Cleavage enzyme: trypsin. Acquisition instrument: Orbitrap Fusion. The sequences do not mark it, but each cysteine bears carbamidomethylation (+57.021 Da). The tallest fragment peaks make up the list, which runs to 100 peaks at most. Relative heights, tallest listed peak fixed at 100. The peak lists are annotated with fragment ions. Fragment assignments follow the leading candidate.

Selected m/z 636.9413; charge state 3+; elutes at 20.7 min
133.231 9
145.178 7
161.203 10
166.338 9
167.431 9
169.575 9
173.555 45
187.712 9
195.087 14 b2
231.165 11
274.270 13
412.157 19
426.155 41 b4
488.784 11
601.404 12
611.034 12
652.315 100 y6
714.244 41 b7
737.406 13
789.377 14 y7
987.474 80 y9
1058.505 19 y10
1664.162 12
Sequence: HGCACGAHAPTHPEHGGR
Match confidence: 90%
Could also be: none
Monoisotopic mass: 1907.8016 Da
Mass error: +0.2 ppm
Cleavages seen: 7 of 17
Measured neutral mass: 1907.802 Da